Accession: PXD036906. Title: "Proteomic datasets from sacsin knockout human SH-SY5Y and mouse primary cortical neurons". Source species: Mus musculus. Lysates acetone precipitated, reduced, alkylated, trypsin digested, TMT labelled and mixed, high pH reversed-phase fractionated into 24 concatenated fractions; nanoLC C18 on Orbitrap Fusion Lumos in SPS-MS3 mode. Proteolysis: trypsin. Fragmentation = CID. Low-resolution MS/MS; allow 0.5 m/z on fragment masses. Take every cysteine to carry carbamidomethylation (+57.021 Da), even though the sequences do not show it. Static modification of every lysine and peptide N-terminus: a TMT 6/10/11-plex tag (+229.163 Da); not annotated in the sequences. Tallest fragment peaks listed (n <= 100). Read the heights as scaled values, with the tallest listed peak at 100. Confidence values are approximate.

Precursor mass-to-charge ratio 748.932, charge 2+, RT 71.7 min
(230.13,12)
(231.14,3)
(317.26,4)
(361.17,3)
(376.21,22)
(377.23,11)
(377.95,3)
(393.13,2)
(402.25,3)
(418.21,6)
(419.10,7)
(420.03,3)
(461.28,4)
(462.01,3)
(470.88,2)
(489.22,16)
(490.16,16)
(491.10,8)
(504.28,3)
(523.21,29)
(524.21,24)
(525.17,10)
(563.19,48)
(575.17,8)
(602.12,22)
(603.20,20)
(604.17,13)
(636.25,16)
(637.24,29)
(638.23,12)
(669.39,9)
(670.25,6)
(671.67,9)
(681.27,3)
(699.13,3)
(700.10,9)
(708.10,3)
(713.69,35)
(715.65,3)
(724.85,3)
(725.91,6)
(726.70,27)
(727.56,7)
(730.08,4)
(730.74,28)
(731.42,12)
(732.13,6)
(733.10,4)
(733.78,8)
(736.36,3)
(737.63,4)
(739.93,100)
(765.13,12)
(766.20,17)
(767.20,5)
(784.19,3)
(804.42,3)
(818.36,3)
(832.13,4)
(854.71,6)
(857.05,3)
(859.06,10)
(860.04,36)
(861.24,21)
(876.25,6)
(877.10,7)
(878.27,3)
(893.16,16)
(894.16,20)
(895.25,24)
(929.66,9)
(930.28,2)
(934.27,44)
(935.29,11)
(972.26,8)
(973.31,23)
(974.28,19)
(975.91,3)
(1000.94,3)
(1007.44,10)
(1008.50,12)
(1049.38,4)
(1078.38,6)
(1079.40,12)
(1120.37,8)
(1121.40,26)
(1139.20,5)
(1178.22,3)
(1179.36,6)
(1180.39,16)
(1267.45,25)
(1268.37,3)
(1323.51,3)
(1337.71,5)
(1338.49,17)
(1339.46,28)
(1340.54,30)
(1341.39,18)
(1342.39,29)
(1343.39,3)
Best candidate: STANQSFRK 98%
Molecular formula: C59[13C]8H111N17[15N]2O19
Theoretical neutral mass: 1495.8513 Da
Explained intensity: 22%
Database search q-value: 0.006
Species: Mus musculus
Peak identities: 376.21 [y1]; 766.20 [y4]; 894.16 [y5]; 1008.50 [y6]; 1079.40 [y7]; 1180.39 [y8]; 418.21 [b2]; 489.22 [b3]; 731.42 [b5]; 818.36 [b6]; 1121.40 [b8]; 461.28 [a3]; 575.17 [a4]; 739.93 [precursor-H2O^2]; 767.20 [y4 isotope]